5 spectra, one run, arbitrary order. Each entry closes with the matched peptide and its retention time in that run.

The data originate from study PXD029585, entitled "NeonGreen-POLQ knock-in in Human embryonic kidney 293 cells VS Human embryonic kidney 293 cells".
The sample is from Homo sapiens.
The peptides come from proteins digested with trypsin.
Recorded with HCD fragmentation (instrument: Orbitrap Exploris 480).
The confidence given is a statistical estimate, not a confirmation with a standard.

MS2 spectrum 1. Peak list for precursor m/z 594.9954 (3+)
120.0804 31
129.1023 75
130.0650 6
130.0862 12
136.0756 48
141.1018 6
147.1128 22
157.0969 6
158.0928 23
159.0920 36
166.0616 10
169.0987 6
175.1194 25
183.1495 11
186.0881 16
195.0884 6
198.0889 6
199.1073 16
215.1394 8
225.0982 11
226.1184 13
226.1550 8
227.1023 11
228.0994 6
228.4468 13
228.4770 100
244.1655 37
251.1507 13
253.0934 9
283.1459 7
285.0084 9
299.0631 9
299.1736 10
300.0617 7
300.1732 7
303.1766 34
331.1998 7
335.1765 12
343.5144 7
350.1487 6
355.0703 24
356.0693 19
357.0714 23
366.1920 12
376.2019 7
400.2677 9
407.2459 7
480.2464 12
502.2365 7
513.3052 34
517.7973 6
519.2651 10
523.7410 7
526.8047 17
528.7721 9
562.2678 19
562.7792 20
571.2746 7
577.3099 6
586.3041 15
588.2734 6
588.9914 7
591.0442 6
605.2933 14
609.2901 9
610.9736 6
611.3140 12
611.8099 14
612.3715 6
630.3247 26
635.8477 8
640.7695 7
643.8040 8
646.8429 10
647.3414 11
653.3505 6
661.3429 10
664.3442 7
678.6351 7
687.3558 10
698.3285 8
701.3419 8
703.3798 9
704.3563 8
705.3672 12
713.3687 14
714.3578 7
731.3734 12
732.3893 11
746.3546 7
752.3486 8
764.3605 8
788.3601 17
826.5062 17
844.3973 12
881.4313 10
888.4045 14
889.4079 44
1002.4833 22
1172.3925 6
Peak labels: y1 147.1128, y2 244.1655, y5 513.3052, y6 612.3715, y8 826.5062, y10++ 526.8047, b5 502.2365, b6 630.3247, b7 731.3734, b7++ 366.1920, b11++ 586.3041, b12++ 635.8477, y1-H2O 129.1023, y1-NH3 130.0862, y2-H2O 226.1550, y10-H2O++ 517.7973, b7-H2O 713.3687, b7-NH3 714.3578, b11-H2O++ 577.3099, a7 703.3798, precursor-H2O+++ 588.9914
Possible sequences:
* NRSSGKTPETLVPTAPK (0.99)
RT (min): 29.9

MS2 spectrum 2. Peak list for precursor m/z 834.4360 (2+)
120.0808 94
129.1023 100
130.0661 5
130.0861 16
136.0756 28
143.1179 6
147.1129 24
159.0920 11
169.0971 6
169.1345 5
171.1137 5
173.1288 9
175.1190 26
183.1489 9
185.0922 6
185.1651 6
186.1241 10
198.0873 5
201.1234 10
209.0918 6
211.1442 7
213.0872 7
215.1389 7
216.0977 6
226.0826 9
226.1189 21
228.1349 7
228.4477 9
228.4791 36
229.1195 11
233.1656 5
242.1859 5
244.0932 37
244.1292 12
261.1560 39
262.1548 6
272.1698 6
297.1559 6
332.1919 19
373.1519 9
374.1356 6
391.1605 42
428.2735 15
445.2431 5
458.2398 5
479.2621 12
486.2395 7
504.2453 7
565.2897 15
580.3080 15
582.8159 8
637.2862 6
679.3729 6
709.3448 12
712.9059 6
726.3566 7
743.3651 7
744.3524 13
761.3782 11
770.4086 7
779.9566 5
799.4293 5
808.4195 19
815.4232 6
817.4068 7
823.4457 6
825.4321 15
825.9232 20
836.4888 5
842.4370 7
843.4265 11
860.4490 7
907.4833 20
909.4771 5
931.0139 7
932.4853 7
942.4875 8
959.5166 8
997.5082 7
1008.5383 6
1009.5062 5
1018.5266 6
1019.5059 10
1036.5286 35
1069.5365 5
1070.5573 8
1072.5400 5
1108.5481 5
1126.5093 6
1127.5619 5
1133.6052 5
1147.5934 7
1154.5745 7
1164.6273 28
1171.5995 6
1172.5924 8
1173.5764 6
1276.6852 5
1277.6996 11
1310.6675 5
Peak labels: y1 147.1129, y2 261.1560, y3 332.1919, y4 479.2621, y5 580.3080, y6 709.3448, y7 808.4195, y8 907.4833, y9 1036.5286, y10 1164.6273, y10++ 582.8159, y11 1277.6996, y13++ 770.4086, b2 244.0932, b3 391.1605, b4 504.2453, b6 761.3782, b7 860.4490, b8 959.5166, y1-H2O 129.1023, y1-NH3 130.0861, y2-NH3 244.1292, y8-H2O++ 445.2431, y9-H2O 1018.5266, y9-NH3 1019.5059, y10-NH3 1147.5934, b2-H2O 226.0826, b3-H2O 373.1519, b3-NH3 374.1356, b4-H2O 486.2395, b6-H2O 743.3651, b6-NH3 744.3524, b7-H2O 842.4370, b7-NH3 843.4265, b8-NH3 942.4875, b9-H2O 1070.5573, b10-H2O 1171.5995, b10-NH3 1172.5924, a2 216.0977, precursor-H2O++ 825.4321, precursor-NH3++ 825.9232, EV-CO internal 201.1234, EV internal 229.1195, LK internal 242.1859, F immonium 120.0808
Possible sequences:
* QDFLKEVVETFANK (0.99)
RT (min): 84.9

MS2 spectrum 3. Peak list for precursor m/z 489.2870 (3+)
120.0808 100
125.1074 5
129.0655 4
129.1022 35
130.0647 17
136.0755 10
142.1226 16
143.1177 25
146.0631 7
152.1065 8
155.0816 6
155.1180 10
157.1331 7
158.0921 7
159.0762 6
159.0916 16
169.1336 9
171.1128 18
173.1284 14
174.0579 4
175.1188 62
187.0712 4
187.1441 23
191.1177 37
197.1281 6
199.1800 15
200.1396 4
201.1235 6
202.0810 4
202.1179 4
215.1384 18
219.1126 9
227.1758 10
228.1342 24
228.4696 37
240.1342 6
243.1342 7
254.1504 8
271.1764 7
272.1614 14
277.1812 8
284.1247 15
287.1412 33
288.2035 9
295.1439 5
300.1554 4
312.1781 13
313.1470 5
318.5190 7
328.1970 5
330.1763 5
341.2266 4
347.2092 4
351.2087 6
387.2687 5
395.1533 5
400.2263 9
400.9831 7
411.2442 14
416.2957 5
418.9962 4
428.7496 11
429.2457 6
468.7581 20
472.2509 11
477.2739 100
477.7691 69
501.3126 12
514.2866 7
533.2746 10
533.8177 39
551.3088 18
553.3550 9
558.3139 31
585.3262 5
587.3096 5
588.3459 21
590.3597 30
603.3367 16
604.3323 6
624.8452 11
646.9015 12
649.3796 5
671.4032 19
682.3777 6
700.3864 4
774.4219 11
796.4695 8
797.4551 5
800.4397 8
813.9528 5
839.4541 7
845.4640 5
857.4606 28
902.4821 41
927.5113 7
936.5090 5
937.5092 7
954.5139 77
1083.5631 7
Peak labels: y1 175.1188, y5 603.3367, y7++ 428.7496, y8++ 477.2739, y9++ 533.8177, y10++ 590.3597, y11++ 646.9015, b1 174.0579, b2 287.1412, b3 400.2263, y1-NH3 158.0921, y8-NH3 936.5090, y8-NH3++ 468.7581, a1 146.0631, PRPPH internal 585.3262, PPRPPH internal 682.3777
Possible sequences:
* [Acetyl]-MLLLPPRPPHPR (0.98)
RT (min): 63.4

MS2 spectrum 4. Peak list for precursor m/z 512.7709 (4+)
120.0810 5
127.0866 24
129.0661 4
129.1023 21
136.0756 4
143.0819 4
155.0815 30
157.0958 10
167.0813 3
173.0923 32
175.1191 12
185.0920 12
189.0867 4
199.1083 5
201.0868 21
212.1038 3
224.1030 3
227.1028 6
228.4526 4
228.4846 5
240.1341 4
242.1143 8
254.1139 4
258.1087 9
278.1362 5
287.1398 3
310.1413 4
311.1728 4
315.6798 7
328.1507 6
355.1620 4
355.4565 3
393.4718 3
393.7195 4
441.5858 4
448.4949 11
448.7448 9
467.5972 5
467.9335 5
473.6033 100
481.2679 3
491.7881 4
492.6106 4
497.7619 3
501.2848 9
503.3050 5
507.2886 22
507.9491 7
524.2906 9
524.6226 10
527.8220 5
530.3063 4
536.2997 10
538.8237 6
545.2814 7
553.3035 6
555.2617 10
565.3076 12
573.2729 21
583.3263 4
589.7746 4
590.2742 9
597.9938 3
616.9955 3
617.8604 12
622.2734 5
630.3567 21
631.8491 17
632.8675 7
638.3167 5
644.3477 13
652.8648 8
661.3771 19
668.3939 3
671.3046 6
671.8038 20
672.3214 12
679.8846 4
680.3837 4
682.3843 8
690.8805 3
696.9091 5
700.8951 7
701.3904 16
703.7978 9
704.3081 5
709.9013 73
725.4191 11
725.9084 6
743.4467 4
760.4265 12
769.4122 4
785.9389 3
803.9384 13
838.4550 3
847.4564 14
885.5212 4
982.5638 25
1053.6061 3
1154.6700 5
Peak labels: y1 175.1191, y9++ 503.3050, y10++ 538.8237, y12++ 617.8604, y13++ 661.3771, y14++ 709.9013, y14+++ 473.6033, y15++ 760.4265, y15+++ 507.2886, y16++ 803.9384, y16+++ 536.2997, y17++ 847.4564, y17+++ 565.3076, y18++++ 448.4949, b2 201.0868, b3 258.1087, b4 355.1620, y10-NH3++ 530.3063, y13-NH3++ 652.8648, y14-H2O++ 700.8951, y14-NH3++ 701.3904, y17-H2O++ 838.4550, a2 173.0923, GP-CO internal 127.0866, AG internal 129.0661, AA internal 143.0819, GP internal 155.0815, PS-CO internal 157.0958, PS-H2O internal 167.0813, PS internal 185.0920, ST internal 189.0867, TP internal 199.1083, GPS-H2O internal 224.1030, GPS internal 242.1143, y18++++ iso1 448.7448
Possible sequences:
* AEGPSSTPSSAAGPRPPRLGR (0.99)
RT (min): 32.2

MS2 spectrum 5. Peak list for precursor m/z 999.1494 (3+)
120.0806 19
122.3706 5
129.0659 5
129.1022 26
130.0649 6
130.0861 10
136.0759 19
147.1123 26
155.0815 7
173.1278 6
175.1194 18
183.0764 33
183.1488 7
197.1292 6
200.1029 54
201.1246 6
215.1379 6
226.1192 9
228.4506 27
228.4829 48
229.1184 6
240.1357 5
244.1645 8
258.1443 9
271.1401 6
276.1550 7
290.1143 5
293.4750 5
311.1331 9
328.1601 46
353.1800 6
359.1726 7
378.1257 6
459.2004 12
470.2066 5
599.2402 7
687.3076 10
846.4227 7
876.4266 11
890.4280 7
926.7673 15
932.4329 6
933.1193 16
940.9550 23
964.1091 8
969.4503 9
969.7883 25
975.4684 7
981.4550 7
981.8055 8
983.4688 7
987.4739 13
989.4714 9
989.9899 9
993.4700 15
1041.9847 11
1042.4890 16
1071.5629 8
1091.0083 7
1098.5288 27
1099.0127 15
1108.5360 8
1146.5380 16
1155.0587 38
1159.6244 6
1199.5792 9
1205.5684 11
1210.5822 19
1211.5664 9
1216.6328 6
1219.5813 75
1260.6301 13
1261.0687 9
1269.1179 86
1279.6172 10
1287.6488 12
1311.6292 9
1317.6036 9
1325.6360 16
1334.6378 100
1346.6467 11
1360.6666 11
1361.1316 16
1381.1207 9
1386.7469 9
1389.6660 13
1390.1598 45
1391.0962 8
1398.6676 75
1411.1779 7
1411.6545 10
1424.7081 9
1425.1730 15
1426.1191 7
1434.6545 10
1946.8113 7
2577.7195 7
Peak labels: y1 147.1123, y2 276.1550, y5 599.2402, y14++ 876.4266, y15++ 940.9550, y17++ 1041.9847, y18++ 1098.5288, y19++ 1155.0587, y20++ 1219.5813, y21++ 1269.1179, y22++ 1334.6378, y23++ 1398.6676, y24+++ 975.4684, b2 200.1029, b3 328.1601, b4 459.2004, b6 687.3076, b24++ 1425.1730, y1-H2O 129.1022, y1-NH3 130.0861, y2-H2O 258.1443, y15-NH3++ 932.4329, y16-H2O++ 989.4714, y19-NH3++ 1146.5380, y20-H2O++ 1210.5822, y22-H2O++ 1325.6360, y23-H2O++ 1389.6660, y23-NH3++ 1390.1598, b2-NH3 183.0764, b3-NH3 311.1331, b9-NH3 983.4688, precursor-NH3+++ 993.4700, LS-CO internal 173.1278, LS internal 201.1246, VE internal 229.1184, QMV internal 359.1726, Y immonium 136.0759, y17++ iso1 1042.4890
Possible sequences:
* AQQMVEILSDENRNLRQELEGCYEK (0.99)
RT (min): 73.8